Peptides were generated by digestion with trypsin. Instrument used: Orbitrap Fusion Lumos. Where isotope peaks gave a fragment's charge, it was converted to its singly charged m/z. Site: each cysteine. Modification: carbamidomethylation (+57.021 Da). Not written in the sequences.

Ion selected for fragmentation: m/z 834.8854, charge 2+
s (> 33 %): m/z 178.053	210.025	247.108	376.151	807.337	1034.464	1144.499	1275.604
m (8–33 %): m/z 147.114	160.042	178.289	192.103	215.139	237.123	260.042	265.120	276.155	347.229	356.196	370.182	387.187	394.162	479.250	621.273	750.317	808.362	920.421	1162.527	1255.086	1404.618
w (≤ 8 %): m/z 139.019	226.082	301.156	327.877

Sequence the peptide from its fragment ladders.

Precursor m/z = 834.8854, charge = 2+, neutral mass = 1667.756 Da.

y series, C-terminal residue first, counted from water plus a proton (19.018):
y1 147.114: +128.096 = K
y2 276.155: +129.041 = E
y? 621.273: +345.118 = a stretch of undetermined residues
y? 750.317: +129.044 = E
y? 807.337: +57.020 = G
y? 920.421: +113.084 = L/I
y? 1034.464: +114.043 = N
y? 1162.527: +128.063 = Q
y? 1275.604: +113.077 = L/I
Delta mass, final y ion to intact peptide (MH+): 393.16 = a stretch of undetermined residues

Reading the b ions from the N-terminus, with a proton (1.007) as the start:
b2 265.120: +264.113 = a gap that could be T + Y
b3 394.162: +129.042 = E

From these steps alone: (264.113 Da)ELQNLGE(345.118 Da)EK. Read L as L or I.

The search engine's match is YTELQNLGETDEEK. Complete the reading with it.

YT weighs 264.111, for the gap of 264.113.
TDE weighs 345.117, for the gap of 345.118.
Calculated mass 1667.753 Da; observed 1667.756 Da.

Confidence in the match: 0.99
Peak annotations:
147.11	y1
237.12	a2
247.11	b2-H2O
265.12	b2
276.16	y2
356.20	int. LQN
376.15	b3-H2O
387.19	y3-H2O
394.16	b3
621.27	y5
750.32	y6
807.34	y7
920.42	y8
1034.46	y9
1144.50	y10-H2O
1162.53	y10
1275.60	y11